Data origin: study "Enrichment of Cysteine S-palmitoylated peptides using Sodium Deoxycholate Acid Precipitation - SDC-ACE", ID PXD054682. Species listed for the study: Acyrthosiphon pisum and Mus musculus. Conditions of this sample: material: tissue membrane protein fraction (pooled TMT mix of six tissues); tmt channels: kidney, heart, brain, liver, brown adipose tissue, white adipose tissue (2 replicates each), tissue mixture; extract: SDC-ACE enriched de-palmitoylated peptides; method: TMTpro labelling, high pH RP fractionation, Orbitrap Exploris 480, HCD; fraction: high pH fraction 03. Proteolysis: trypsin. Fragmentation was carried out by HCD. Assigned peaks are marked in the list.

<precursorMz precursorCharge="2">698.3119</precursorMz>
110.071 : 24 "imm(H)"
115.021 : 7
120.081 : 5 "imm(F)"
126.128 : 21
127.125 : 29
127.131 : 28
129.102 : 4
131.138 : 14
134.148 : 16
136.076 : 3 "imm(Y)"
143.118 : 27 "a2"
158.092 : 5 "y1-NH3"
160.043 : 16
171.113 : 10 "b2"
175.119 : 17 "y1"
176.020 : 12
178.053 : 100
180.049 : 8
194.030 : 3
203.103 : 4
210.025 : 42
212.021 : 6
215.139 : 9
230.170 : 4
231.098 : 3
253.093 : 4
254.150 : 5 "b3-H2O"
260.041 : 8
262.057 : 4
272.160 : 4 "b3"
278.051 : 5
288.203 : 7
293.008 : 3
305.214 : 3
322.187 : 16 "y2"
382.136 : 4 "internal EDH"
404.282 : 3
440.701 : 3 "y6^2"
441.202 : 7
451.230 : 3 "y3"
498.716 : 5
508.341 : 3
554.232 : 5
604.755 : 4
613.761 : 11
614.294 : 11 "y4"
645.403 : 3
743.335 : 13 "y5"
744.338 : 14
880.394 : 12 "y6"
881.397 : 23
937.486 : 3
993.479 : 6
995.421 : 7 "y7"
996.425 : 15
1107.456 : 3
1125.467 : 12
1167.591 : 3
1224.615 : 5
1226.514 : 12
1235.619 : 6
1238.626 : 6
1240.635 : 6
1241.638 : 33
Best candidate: GLTEDHEYEFR [99%]
Elemental formula: C61H86N16O22
Mass error: -0.7 ppm
Bonds covered: 9 of 10
Species: Mus musculus
Observed mass: 1394.609 Da